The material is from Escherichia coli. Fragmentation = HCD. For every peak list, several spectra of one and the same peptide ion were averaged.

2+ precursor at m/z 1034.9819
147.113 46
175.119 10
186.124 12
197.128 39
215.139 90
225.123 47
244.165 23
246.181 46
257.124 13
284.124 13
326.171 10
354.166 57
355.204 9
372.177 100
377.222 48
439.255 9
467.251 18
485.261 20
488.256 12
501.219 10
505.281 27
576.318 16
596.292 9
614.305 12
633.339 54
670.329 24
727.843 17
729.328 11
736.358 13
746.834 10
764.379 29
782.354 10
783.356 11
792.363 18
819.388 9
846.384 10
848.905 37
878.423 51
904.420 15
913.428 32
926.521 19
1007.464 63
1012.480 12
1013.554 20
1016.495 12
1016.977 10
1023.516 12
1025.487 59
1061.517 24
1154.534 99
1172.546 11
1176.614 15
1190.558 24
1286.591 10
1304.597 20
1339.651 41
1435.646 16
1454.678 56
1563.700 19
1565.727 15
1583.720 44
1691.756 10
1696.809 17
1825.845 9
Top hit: EIELEDK(cm)FENMGAQMVK
Assignment confidence: 0.99
Molecular formula: C88H141N21O32S2
Intensity explained: 51%
Backbone bonds with an ion: 14 of 16
Peak labels: [(147.113, "y1"), (246.181, "y2"), (377.222, "y3"), (505.281, "y4"), (576.318, "y5"), (633.339, "y6"), (764.379, "y7"), (878.423, "y8"), (1007.464, "y9"), (1154.534, "y10"), (372.177, "b3"), (485.261, "b4"), (614.305, "b5"), (729.328, "b6"), (488.256, "y4-NH3"), (225.123, "b2-H2O"), (354.166, "b3-H2O"), (467.251, "b4-H2O"), (215.139, "a2"), (257.124, "int. GAQ")]